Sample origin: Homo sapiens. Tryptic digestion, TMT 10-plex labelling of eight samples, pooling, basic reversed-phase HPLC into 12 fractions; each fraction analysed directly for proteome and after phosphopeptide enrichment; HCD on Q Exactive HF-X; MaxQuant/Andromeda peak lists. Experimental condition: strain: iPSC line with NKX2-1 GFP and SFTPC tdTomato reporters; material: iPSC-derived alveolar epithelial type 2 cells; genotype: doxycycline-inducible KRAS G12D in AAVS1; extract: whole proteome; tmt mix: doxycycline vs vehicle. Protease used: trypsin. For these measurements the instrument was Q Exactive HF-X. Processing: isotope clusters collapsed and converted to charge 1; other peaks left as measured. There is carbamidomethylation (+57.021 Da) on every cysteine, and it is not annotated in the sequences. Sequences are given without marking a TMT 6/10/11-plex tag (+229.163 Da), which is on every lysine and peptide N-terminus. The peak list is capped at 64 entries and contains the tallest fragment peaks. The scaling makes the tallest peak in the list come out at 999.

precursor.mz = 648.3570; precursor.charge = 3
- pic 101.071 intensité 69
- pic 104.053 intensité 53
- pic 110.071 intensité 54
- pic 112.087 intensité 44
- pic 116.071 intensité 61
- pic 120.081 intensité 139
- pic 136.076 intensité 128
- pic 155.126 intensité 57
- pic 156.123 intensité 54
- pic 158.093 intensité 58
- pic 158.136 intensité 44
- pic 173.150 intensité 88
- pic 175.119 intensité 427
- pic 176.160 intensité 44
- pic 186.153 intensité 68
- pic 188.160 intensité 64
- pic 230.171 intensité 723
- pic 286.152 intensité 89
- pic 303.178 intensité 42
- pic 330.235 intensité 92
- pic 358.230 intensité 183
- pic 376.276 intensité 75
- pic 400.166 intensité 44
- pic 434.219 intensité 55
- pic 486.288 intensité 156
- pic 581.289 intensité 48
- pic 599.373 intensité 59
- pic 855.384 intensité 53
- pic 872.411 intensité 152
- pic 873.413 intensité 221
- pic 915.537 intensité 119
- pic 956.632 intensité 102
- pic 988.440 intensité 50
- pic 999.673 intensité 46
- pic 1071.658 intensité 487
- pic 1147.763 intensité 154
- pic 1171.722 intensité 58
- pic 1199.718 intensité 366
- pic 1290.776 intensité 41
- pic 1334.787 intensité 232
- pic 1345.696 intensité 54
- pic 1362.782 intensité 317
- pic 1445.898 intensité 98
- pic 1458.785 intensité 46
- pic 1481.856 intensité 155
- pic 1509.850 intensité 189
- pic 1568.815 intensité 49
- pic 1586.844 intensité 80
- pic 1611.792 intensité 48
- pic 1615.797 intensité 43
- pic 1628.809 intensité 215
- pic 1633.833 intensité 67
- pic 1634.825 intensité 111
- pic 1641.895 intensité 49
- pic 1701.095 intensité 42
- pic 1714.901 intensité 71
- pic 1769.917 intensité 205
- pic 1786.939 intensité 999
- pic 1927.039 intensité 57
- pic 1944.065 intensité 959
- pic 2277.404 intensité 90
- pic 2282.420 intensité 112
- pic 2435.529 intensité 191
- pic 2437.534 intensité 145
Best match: QQLKDQYFMQR
P(correct): 99%
Modified residues: only the fixed ones; Molecular formula: C81[13C]8H141N21[15N]2O23S; Mass error: -0.5 ppm; Share of listed intensity explained: 48%; Bonds covered: 10 of 10
Peak identities: {"immonium Q": 101.07, "immonium M": 104.05, "immonium R-17": 112.09, "immonium F": 120.08, "immonium Y": 136.08, "y1-17": 158.09, "y1": 175.12, "cleaved tag": 230.17, "y2-17": 286.15, "y2": 303.18, "a1": 330.24, "b1": 358.23, "y3": 434.22, "b2": 486.29, "y4": 581.29, "b3": 599.37, "y6-17": 855.38, "y6": 872.41, "b4": 956.63, "b5": 1071.66, "a6": 1171.72, "b6": 1199.72, "a7": 1334.79, "b7": 1362.78, "a8": 1481.86, "b8": 1509.85, "y10-17": 1568.82}